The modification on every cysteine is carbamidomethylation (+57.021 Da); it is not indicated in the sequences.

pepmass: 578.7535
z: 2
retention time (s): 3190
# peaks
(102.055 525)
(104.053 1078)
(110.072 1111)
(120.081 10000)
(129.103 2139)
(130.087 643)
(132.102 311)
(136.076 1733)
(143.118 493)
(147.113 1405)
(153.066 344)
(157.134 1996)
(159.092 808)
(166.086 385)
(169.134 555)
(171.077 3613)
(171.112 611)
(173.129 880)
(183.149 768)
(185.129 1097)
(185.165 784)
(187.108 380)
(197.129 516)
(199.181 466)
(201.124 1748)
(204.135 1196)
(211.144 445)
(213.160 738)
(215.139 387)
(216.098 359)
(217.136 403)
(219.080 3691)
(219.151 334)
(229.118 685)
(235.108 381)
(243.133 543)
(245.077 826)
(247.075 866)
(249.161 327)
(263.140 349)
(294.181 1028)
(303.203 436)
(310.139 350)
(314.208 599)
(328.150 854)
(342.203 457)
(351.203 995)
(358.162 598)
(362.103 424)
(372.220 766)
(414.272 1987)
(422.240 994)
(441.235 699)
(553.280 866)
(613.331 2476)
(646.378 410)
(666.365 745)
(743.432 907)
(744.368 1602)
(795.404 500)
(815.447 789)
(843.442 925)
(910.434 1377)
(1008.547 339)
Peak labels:
147.113: y1 +K
294.181: y2 +F
351.203: y3 +G
422.240: y4 +A
553.280: y5 +M
666.365: y6 +L
795.404: y7 +E
910.434: y8 +D
247.075: b2 +DM
362.103: b3 +D
129.103: y1-H2O
130.087: y1-NH3
219.080: a2
358.162: internal DEL
102.055: immonium E
104.053: immonium M
120.081: immonium F
Candidate sequences:
* DMDELMAGFK (prob. 99%)
Modifications: none | Formula: C49H77N11O17S2 | Intensity explained: 42% | Backbone bonds with an ion: 8 of 9 | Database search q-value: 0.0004 | Protein: Asparagine--tRNA ligase, cytoplasmic (DED81, P38707) | Location: 487-496 | Measured neutral mass: 1155.492 Da | Order not fixed by the main ion series: D1-M2

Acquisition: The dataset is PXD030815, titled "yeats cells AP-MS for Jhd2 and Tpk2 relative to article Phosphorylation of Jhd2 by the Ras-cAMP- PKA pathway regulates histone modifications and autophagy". Derived from Saccharomyces cerevisiae. Sample details: material: affinity-purified protein complexes from cell lysate; medium: YPD rich medium; time: grown to OD600 1.0; extract: anti-FLAG or IgG bead affinity purification, on-bead trypsin digest. Enzyme: trypsin. Which instrument and fragmentation? Q Exactive HF and HCD.